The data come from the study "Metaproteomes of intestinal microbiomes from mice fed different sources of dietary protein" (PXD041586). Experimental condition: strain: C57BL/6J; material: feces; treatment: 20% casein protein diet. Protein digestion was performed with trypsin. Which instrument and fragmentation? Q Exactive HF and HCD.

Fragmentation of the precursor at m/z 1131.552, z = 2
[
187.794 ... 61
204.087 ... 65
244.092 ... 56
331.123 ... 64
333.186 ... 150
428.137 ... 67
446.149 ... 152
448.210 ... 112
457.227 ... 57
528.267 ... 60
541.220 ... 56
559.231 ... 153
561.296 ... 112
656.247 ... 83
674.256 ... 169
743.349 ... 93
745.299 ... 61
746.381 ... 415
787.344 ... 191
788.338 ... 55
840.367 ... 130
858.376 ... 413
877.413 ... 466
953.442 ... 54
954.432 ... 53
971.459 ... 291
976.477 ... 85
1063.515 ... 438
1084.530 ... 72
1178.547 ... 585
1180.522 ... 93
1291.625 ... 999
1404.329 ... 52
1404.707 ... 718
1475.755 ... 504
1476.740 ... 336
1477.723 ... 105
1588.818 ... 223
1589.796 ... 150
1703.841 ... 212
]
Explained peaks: y12 (1291.625); y13 (1404.707); y11 (1178.547); y14 (1475.755); y8 (877.413); y10 (1063.515); y7 (746.381); b8 (858.376); b9 (971.459); y15 (1588.818); y16 (1703.841); b7 (787.344); b6 (674.256); b5 (559.231); b4 (446.149); y3 (333.186); b8-H2O (840.367); y5 (561.296); y4 (448.210); y9 (976.477); b6-H2O (656.247); b10 (1084.530); b4-H2O (428.137); b3 (331.123); DLDL internal (457.227); b5-H2O (541.220); QD internal (244.092); b9-H2O (953.442); b9-NH3 (954.432)
Best match: DSQDLDLAILDSVMGQLDASR
Confidence in the match: high, 99%
Lower-ranked matches: none in contention
Matched intensity: 86%
Observed mass: 2261.089 Da